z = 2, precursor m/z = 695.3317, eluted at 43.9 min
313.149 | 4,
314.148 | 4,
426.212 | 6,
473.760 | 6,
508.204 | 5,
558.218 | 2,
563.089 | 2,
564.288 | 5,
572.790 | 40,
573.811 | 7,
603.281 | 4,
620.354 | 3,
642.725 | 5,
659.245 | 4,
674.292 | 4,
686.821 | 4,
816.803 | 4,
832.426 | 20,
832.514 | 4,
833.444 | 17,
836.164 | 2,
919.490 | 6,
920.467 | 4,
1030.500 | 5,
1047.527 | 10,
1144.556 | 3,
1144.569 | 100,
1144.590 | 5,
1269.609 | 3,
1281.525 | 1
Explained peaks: 620.354 y5, 832.426 y7, 1047.527 y9, 1144.569 y10, 572.790 y10++, 1030.500 y9-NH3, 564.288 y10-NH3++, 686.821 prec-NH3++, 313.149 internal-PQS
Candidate: MNPQSPDFGIQR
How sure: fairly confident, 90%
Alternative assignments: -
Modified residues: none
Calculated mass: 1388.6507 Da
Bond coverage: 4 of 11
Observed mass: 1388.649 Da
Stretches of unproven order: M1-N2, Q4-S5, P6-D7, F8-R12

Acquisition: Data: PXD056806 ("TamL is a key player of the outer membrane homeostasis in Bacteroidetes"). Sample origin: Flavobacterium johnsoniae. Outer membrane or OMV proteins digested by FASP with trypsin; nanoLC (C18 Aurora 25 cm, 60 min gradient) on timsTOF Pro with DDA-PASEF. Sample conditions: medium: CYE medium. Cleaved with trypsin. Spectra were acquired on timsTOF Pro.